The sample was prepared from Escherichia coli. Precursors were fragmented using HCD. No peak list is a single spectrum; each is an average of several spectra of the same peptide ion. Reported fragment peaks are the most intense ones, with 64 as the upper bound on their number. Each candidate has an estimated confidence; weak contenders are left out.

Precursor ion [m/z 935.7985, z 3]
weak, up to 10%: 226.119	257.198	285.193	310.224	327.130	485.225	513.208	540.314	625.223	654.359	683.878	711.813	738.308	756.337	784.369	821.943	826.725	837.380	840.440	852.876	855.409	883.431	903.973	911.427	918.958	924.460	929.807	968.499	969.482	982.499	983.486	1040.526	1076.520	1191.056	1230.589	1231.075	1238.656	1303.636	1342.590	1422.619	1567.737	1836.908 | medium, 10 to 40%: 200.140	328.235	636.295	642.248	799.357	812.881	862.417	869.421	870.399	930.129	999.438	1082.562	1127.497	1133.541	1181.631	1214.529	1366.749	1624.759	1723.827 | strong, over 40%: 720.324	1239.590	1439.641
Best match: AKKPDNWEIVGKPQSQEAYGC[+57.0215]MLR
Certainty: 0.99
Runners-up: none
PTMs: carbamidomethylation on C21; Elemental formula: C122H193N35O37S2; Source protein: Glutamate/aspartate import solute-binding protein (gltI, P37902); Species: Escherichia coli; Residues the ladder does not order: A1-K2, G20-R24
Peaks accounted for: 636.295 (y5+); 799.357 (y6+); 870.399 (y7+); 999.438 (y8+); 1127.497 (y9+); 1214.529 (y10+); 1342.590 (y11+); 1439.641 (y12+); 720.324 (y12++); 1567.737 (y13+); 784.369 (y13++); 1624.759 (y14+); 812.881 (y14++); 1723.827 (y15+); 862.417 (y15++); 1836.908 (y16+); 918.958 (y16++); 983.486 (y17++); 1076.520 (y18++); 1133.541 (y19++); 1191.056 (y20++); 1239.590 (y21++); 826.725 (y21+++); 1303.636 (y22++); 869.421 (y22+++); 200.140 (b2+); 328.235 (b3+); 540.314 (b5+); 654.359 (b6+); 840.440 (b7+); 969.482 (b8+); 1082.562 (b9+); 1181.631 (b10+); 1238.656 (b11+); 1366.749 (b12+); 683.878 (b12++); 903.973 (b16++); 968.499 (b17++); 1422.619 (y12-NH3+); 711.813 (y12-NH3++); 1231.075 (y21-NH3++); 310.224 (b3-H2O+); 930.129 (p-NH3+++); 226.119 (internal-PQ); 257.198 (internal-KK); 285.193 (internal-VGK); 327.130 (internal-PDN); 513.208 (internal-PDNW); 642.248 (internal-PDNWE)